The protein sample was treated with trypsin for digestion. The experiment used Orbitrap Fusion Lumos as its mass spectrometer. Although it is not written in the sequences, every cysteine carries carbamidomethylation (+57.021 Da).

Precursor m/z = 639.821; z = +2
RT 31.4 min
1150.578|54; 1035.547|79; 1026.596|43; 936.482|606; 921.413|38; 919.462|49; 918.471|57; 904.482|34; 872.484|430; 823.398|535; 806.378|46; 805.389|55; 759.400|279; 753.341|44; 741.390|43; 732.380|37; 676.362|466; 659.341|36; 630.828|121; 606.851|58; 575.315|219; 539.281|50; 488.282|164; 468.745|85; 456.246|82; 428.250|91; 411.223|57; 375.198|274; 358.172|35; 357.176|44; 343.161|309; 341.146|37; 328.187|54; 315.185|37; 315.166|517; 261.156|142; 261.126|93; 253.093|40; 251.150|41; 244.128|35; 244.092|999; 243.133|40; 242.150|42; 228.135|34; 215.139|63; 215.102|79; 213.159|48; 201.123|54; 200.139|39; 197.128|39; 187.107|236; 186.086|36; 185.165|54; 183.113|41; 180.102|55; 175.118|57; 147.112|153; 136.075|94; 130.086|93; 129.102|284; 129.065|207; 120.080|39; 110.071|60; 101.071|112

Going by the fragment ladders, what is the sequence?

The uncharged mass of the precursor at m/z 639.821 (2+) is 1277.627 Da.

y series (read from the C-terminus; start 19.018, water plus a proton):
y1 147.112: +128.094 = K
y2 261.156: +114.044 = N
y3 375.198: +114.042 = N
y4 488.282: +113.084 = L/I
y5 575.315: +87.033 = S
y6 676.362: +101.047 = T
y7 823.398: +147.036 = M(+15.99)
y8 936.482: +113.084 = L/I
y9 1035.547: +99.065 = V
y10 1150.578: +115.031 = D
Gap between the last y ion and the whole peptide (MH+): 128.06 = perhaps Q, or A + G (order unknown)

Reading from the N-terminal end, the b series starts at a proton (1.007):
b ion 129.065: +128.058 = perhaps Q, or A + G (order unknown)
b ion 244.092: +115.027 = D
b ion 343.161: +99.069 = V
b ion 456.246: +113.085 = L/I

So far the sequence reads <128.058>DVLM[Oxidation]TSLNNK, with masses in place of the unread parts. Leu and Ile weigh the same, so both are written L.

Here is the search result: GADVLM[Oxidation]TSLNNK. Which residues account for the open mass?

128.058: GA, 128.059 by calculation
The peptide's calculated mass is 1277.629 Da.

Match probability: 99%
Identified fragments: b3 (244.092), y8 (936.482), y7 (823.398), a4 (315.166), y6 (676.362), y8-CH4SO (872.484), b4 (343.161), y1-H2O (129.102), y7-CH4SO (759.400), y3 (375.198), int. DV-CO (187.107), y5 (575.315), b2 (129.065), y4 (488.282), y1 (147.112), y2 (261.156), a2 (101.071), int. LM[Oxidation] (261.126), y1-NH3 (130.086), a5 (428.250), y8^2+ (468.745), b5 (456.246), int. DV (215.102), y9 (1035.547), y8-H2O (918.471), y7-H2O (805.389), y10 (1150.578), int. SL (201.123), int. VL-CO (185.165), int. DVL (328.187), b6-CH4SO (539.281), y8-NH3 (919.462), int. VL (213.159), y7-NH3 (806.378), int. SL-H2O (183.113), int. LN-CO (200.139), y6-NH3 (659.341), y2-NH3 (244.128), y3-NH3 (358.172), int. LN (228.135)